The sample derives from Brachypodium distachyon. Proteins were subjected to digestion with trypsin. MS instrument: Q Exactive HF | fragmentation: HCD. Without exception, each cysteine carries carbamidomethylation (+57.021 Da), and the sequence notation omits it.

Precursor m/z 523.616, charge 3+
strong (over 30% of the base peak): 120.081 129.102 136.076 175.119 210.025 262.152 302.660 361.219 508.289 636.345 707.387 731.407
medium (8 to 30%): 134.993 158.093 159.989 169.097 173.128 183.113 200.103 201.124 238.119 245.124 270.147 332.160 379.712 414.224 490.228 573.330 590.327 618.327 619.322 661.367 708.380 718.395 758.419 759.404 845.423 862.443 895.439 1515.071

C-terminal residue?
R, that is, arginine.

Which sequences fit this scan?
1. KLPAYTGMAQFVSR - 99%

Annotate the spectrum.
- y4, 508.29
- y3, 361.22
- y5, 636.35
- imm(F), 120.08
- y6, 707.39
- imm(Y), 136.08
- y1, 175.12
- y2, 262.15
- b7, 731.41
- y5-NH3, 619.32
- internal PA, 169.10
- internal PAY, 332.16
- b8, 862.44
- internal AQ, 200.10
- y8, 895.44
- b8-NH3, 845.42
- y9-NH3++, 490.23
- y2-NH3, 245.12
- b5, 573.33
- y5-H2O, 618.33
- y1-NH3, 158.09

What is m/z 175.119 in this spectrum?
What appears at m/z 175.119 is y1, namely the last residue (R), charge 1+.